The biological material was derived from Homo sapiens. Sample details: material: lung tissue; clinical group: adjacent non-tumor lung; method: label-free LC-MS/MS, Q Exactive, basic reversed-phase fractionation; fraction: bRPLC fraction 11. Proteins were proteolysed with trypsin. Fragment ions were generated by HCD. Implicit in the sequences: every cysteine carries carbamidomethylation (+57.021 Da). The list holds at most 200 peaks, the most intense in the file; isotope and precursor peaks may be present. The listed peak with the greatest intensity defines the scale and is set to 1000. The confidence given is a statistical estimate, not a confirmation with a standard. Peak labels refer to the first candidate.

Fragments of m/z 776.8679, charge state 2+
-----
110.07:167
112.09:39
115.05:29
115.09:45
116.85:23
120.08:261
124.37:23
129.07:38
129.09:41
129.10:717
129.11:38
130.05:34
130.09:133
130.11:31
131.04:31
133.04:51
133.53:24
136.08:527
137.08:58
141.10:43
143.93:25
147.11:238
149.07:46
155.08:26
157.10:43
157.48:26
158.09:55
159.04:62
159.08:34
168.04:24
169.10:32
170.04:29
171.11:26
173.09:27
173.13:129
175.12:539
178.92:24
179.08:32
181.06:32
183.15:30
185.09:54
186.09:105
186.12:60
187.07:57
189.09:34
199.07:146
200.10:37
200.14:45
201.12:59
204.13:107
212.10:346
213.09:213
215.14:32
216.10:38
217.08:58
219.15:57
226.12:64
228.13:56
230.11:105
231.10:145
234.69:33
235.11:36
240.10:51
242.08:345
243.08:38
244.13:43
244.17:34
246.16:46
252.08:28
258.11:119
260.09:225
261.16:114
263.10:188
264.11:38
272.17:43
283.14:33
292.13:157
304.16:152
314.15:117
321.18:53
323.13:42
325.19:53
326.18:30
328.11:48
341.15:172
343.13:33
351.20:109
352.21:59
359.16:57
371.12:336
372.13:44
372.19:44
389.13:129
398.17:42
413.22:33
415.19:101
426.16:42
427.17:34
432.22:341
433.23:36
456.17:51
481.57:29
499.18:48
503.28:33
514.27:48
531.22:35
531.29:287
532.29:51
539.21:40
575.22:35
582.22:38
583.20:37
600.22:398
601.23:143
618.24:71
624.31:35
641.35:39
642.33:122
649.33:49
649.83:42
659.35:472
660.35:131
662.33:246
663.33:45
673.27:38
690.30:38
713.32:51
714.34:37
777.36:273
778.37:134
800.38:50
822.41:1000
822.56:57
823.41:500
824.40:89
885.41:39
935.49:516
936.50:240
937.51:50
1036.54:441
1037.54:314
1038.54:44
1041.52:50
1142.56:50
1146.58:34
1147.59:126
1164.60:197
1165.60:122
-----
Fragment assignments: y1+ +R 175.12 | y2+ +E 304.16 | y3+ +Q 432.22 | y4+ +V 531.29 | y5+ +Q 659.35 | y6+ +Y 822.41 | y7+ +L 935.49 | y8+ +T 1036.54 | y9+ +Q 1164.60 | b1+ +(carb)-D 159.04 | b2+ +T 260.09 | b3+ +E 389.13 | b5+ +QT 618.24 | y1-NH3+ 158.09 | y3-NH3+ 415.19 | y4-NH3+ 514.27 | y5-NH3+ 642.33 | y9-H2O+ 1146.58 | b2-H2O+ 242.08 | b3-H2O+ 371.12 | b4-H2O+ 499.18 | b5-H2O+ 600.22 | a1+ 131.04 | int QV-CO 200.14 | int QT-H2O 212.10 | int TE-H2O 213.09 | int TL 215.14 | int QV 228.13 | int QT 230.11 | int TE 231.10 | int EQ-H2O 240.10 | int EQ 258.11 | int YQ 292.13 | int TEQ-H2O 341.15 | int TEQ 359.16 | R-NH3 immonium 112.09 | R immonium 129.11 | Y immonium 136.08 | Y immonium 13C 137.08 | b2-H2O+ 13C 243.08 | b3-H2O+ 13C 372.13 | y3+ 13C 433.23 | y4+ 13C 532.29 | b5-H2O+ 13C 601.23 | y5+ 13C 660.35 | y6+ 13C 823.41 | y7+ 13C 936.50 | y8+ 13C 1037.54 | y8+ 13C2 1038.54 | y9+ 13C 1165.60
Shortlist: {"(carb)-DTEQTLYQVQER": "secure"}
Chemical formula: C64H101N19O26 | Calculated monoisotopic mass: 1551.7165 Da | Precursor error: +3.0 ppm | Matched intensity: 60% | Protein: Laminin subunit beta-2 (LAMB2, P55268) | Protein positions: 1634-1645 | Organism: Homo sapiens | Precursor neutral mass: 1551.721 Da